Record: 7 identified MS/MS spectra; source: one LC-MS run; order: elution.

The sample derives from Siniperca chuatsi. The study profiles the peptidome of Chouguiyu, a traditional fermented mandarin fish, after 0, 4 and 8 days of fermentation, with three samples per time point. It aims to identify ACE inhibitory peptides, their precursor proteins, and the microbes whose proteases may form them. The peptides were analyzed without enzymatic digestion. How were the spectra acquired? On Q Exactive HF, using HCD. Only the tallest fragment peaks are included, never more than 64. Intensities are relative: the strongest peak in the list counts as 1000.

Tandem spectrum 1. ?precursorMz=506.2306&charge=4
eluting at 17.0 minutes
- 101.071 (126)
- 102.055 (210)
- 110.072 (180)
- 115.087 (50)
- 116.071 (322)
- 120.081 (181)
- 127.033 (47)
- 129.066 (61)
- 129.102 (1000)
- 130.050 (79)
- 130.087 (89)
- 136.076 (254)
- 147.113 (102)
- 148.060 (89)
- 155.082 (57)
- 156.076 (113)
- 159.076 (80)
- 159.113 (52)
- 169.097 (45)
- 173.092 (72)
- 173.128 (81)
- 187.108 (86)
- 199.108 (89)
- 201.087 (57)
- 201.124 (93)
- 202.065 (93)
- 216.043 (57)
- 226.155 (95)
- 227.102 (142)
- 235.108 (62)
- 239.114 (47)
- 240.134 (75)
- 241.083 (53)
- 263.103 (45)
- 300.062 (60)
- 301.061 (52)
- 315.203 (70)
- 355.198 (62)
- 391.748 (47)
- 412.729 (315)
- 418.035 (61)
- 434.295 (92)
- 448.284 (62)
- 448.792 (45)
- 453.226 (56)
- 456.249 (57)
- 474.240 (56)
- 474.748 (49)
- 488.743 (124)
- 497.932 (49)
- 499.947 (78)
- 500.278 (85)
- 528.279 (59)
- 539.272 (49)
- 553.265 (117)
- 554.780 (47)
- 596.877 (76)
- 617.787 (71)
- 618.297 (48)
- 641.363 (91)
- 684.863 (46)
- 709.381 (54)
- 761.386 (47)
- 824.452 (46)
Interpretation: YKRQAEEAEEQANTHMS
Estimated probability: 90%
Not ruled out: nothing close
Elemental formula: C82H128N26O32S
Precursor mass error: +1.2 ppm
Cleavages seen: 4 of 16
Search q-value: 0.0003
Residues whose order the peaks leave open: Y1-E7, Q11-S17
Peak labels: Imm-Y (136.076); Imm-E (102.055); Imm-H (110.072); Imm-Q (101.071); b_8++ (488.743); b_9++ (553.265); b_10++ (617.787); b_7++ (453.226)

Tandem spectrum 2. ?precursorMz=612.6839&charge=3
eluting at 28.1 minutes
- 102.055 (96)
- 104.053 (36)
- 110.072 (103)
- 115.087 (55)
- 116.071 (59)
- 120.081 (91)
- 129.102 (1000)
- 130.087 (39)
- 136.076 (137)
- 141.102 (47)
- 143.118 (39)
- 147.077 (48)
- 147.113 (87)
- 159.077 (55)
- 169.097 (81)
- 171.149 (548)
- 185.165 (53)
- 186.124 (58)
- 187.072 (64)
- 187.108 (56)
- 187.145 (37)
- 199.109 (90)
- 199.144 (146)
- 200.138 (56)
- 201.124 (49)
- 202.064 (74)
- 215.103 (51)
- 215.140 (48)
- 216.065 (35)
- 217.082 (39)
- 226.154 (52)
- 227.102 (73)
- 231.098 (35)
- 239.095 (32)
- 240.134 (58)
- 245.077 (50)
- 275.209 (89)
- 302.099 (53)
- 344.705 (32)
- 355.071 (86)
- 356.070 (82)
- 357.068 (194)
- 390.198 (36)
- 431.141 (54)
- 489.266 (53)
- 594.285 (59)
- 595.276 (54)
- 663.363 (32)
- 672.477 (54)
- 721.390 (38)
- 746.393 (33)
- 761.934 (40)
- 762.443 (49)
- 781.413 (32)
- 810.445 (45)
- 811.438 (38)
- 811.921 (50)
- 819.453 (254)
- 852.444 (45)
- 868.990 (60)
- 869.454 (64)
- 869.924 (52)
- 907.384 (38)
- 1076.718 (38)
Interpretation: VVDADEMYLKGKLVKK
Estimated probability: 90%
Not ruled out: nothing close
Elemental formula: C83H142N20O24S
Precursor mass error: +3.9 ppm
Cleavages seen: 7 of 15
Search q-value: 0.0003
Residues whose order the peaks leave open: A4-M7, Y8-K10, G11-V14
Peak labels: y_1-H2O (129.102); a_2 (171.149); y_14++ (819.453); b_2 (199.144); Imm-Y (136.076); Imm-E (102.055); y_2 (275.209); y_1 (147.113); y_15++ (868.990); y_6 (672.477); internal DADE (431.141); internal DAD (302.099); y_13++ 13C (762.443); y_14-H2O++ (810.445); y_13++ (761.934); y_1-NH3 (130.087); y_9 (1076.718); Imm-M (104.053); b_14++ (781.413)

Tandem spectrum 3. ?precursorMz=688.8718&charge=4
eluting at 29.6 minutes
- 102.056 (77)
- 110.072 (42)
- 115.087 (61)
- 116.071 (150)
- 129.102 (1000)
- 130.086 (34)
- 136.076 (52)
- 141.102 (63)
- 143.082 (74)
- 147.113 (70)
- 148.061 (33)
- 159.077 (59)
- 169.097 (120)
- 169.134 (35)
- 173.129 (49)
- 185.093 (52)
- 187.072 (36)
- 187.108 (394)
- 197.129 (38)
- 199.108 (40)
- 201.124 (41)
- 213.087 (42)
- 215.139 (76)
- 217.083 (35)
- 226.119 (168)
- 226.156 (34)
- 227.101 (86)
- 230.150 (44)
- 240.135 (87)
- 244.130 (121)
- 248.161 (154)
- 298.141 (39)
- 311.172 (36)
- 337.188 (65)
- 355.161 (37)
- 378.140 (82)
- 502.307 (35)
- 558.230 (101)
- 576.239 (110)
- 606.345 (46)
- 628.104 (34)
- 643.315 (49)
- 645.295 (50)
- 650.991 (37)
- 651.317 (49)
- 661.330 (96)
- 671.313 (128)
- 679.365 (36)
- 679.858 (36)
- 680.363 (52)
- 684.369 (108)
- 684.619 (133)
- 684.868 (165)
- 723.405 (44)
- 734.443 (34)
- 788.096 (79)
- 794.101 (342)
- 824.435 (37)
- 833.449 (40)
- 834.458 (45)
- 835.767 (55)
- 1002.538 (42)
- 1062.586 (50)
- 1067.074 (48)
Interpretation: [Acetyl]-SDKPDMTEIARFDKTKLKKTETK
Estimated probability: 90%
Not ruled out: nothing close
Elemental formula: C119H202N32O40S
Precursor mass error: +3.8 ppm
Cleavages seen: 6 of 22
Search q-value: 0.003
Residues whose order the peaks leave open: S1-K3, P4-D5, M6-L17, K19-E21
Peak labels: y_1-H2O (129.102); y_20+++ (794.101); prec-NH3++++ 13C (684.868); y_2 (248.161); y_2-NH3++ (116.071); prec-NH3++++ (684.619); prec-H2O++++ (684.369); b_4-NH3++ (227.101); a_1 (102.056); y_1 (147.113); b_21+++ (835.767); y_5 (606.345); y_18+++ (723.405); y_2-H2O (230.150); b_3-H2O (355.161); a_2 (217.083); y_6 (734.443); y_1-NH3 (130.086)

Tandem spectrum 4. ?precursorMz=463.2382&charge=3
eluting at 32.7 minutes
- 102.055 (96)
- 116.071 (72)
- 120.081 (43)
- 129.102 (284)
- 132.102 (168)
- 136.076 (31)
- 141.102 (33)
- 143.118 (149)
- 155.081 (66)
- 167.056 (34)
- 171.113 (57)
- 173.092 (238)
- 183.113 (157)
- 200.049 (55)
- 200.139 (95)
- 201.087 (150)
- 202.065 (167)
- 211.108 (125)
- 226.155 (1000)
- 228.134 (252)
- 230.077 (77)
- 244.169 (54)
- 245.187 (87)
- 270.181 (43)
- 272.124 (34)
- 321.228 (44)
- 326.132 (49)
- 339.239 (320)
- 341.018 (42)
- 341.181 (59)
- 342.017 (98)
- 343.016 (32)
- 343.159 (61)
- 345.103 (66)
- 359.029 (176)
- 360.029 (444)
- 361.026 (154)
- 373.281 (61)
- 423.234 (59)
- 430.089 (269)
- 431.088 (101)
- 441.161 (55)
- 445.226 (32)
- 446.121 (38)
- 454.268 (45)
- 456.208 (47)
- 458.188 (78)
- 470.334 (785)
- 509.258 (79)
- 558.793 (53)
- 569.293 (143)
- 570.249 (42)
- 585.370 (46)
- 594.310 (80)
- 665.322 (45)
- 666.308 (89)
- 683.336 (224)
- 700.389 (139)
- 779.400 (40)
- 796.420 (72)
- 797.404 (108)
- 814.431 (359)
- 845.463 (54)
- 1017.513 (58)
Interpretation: AEAVGDWRKNIE
Estimated probability: 90%
Not ruled out: nothing close
Elemental formula: C60H94N18O20
Precursor mass error: +2.6 ppm
Cleavages seen: 4 of 11
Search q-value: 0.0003
Residues whose order the peaks leave open: A1-E2, G5-D6, W7-E12
Peak labels: a_2 (173.092); b_2 (201.087); Imm-E (102.055); y_10++ (594.310); y_8++ (509.258); y_6++ (423.234); y_8 (1017.513); y_6 (845.463); y_9++ (558.793); b_3 (272.124)

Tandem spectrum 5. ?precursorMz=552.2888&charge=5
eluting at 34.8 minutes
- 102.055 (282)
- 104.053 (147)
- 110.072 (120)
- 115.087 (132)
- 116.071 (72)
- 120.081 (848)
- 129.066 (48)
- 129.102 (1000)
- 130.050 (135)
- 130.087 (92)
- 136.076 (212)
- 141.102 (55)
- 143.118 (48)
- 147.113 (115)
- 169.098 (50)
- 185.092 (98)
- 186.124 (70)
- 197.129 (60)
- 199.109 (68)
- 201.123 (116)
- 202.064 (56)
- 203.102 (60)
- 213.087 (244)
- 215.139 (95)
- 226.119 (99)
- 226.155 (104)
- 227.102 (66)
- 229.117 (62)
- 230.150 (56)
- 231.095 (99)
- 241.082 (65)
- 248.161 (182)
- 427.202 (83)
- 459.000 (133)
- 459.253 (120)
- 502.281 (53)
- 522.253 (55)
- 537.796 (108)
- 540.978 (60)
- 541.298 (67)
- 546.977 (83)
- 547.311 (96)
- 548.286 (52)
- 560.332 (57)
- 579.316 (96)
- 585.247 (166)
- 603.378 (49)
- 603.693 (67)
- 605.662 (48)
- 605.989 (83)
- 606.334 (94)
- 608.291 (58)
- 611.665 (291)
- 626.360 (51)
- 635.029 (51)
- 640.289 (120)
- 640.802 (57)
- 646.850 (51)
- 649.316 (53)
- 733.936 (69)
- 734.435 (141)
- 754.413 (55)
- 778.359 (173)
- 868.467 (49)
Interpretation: YKVEEEFPDLSKHNNHMAKVLTK
Estimated probability: 90%
Not ruled out: nothing close
Elemental formula: C123H193N33O37S
Precursor mass error: +4.4 ppm
Cleavages seen: 9 of 22
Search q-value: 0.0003
Residues whose order the peaks leave open: Y1-E5, S11-K12, H13-L21
Peak labels: y_1-H2O (129.102); Imm-F (120.081); y_16+++ (611.665); Imm-E (102.055); Imm-Y (136.076); y_2 (248.161); b_6 (778.359); Imm-M (104.053); Imm-H (110.072); y_1 (147.113); y_15+++ (579.316); y_1-NH3 (130.087); y_2-NH3++ (116.071); internal PDLSK (541.298); y_14+++ (540.978); y_2-H2O (230.150); y_13++ (754.413); b_5 (649.316); y_11++ (646.850); y_15++ (868.467)

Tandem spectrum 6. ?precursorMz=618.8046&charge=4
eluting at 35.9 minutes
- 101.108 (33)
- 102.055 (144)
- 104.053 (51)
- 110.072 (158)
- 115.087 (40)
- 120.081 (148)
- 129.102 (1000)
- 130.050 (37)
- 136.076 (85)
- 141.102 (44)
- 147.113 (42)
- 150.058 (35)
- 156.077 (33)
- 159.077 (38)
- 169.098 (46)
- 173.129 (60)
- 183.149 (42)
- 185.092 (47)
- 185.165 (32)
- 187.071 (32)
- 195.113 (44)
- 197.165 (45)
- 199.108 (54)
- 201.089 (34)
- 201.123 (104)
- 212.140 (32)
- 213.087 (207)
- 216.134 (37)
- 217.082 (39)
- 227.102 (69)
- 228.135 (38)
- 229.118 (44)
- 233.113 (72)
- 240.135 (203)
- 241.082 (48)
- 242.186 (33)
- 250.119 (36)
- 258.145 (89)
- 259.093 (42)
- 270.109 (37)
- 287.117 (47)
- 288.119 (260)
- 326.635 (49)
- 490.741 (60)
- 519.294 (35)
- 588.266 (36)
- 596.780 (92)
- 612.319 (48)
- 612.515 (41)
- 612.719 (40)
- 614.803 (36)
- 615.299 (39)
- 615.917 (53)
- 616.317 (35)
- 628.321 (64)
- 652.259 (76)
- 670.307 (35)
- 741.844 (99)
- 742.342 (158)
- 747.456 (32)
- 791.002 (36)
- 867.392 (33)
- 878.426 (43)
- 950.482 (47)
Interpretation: KLNYKVEEEFPDLSKHNNHM
Estimated probability: 90%
Not ruled out: nothing close
Elemental formula: C109H166N30O34S
Precursor mass error: -0.4 ppm
Cleavages seen: 9 of 19
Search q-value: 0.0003
Residues whose order the peaks leave open: K1-L2, N3-Y4, K5-E9, P11-D12, S14-K15, H16-N18
Peak labels: Imm-H (110.072); Imm-F (120.081); Imm-E (102.055); y_10++ (596.780); Imm-Y (136.076); y_5 (652.259); y_8++ (490.741); Imm-M (104.053); y_5++ (326.635); y_2 (287.117); y_10-NH3++ (588.266); b_4 (519.294); y_1 (150.058); y_11++ (670.307); a_1 (101.108); y_7 (867.392); b_2 (242.186)

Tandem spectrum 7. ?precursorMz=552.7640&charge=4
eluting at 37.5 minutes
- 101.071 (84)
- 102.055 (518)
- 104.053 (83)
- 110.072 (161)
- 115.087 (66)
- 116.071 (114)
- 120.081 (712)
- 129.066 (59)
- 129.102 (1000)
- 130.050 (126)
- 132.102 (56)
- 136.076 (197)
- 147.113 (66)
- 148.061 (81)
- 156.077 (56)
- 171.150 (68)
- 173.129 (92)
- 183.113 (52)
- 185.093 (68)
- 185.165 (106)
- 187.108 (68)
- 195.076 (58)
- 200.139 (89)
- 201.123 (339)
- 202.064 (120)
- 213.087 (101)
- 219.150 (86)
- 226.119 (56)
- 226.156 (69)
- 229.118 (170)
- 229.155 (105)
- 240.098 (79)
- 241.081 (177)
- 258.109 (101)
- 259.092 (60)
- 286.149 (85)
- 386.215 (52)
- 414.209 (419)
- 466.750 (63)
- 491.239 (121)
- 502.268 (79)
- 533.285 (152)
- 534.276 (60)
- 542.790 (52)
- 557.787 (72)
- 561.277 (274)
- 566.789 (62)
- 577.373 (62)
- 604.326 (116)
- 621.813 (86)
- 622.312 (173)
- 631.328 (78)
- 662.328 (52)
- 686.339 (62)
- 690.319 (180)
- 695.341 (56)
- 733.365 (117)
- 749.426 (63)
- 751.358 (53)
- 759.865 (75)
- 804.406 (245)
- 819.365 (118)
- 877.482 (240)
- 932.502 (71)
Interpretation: REQFEEEQEAKAELQRGM
Estimated probability: 99%
Not ruled out: nothing close
Elemental formula: C91H146N28O34S
Precursor mass error: -0.4 ppm
Cleavages seen: 12 of 17
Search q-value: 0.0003
Residues whose order the peaks leave open: R1-E2, E7-Q8, Q15-M18
Peak labels: Imm-F (120.081); Imm-E (102.055); b_3 (414.209); b_4 (561.277); y_7 (804.406); b_5 (690.319); y_11-NH3++ (622.312); a_4 (533.285); y_4 (491.239); b_6 (819.365); y_6 (733.365); y_5 (604.326); y_11-H2O++ (621.813); b_2 (286.149); Imm-Q (101.071); Imm-M (104.053); y_9++ (502.268); y_13++ (759.865); y_10-H2O++ (557.787); y_8 (932.502); y_8++ (466.750); y_10++ (566.789); y_12-H2O++ (686.339); y_12++ (695.341); y_13-NH3++ (751.358); a_3 (386.215); a_5 (662.328)